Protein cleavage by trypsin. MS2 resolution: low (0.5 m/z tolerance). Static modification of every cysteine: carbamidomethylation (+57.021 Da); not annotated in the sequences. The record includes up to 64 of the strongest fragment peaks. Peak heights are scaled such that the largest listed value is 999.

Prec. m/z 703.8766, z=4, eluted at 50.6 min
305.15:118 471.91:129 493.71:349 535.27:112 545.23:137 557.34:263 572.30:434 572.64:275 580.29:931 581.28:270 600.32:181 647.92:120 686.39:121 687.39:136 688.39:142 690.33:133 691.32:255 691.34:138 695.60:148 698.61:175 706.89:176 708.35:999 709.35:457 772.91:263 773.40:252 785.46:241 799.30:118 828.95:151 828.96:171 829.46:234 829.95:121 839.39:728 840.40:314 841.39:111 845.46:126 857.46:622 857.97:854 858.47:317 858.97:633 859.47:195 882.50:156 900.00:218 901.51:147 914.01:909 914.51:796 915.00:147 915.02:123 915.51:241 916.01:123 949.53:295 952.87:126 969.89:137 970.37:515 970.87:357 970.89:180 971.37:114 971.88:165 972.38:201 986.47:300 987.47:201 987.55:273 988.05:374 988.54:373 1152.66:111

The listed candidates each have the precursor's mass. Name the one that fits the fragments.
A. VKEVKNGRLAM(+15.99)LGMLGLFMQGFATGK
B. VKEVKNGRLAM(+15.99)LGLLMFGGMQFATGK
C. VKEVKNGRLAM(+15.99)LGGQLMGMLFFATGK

VKEVKNGRLAM(+15.99)LGMLGLFMQGFATGK, option A.

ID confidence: fairly high, 85%
Could also be: VKEVKNGRLAMLGM(+15.99)LGLFMQGFATGK (very low, 10%)
Fragment annotation for the leading candidate:
y7 708.35
y6 580.29
b17^2 914.01
b16^2 857.97
y8 839.39
y7 M+1 709.35
b16^3 572.30
b18^2 988.05
y9^2 493.71
y8 M+1 840.40
y9 986.47
y6 M+1 581.28
b14^2 772.91
y7-NH3 691.32
b15^2 829.46
b13^2 706.89
y7-H2O 690.33
y3 305.15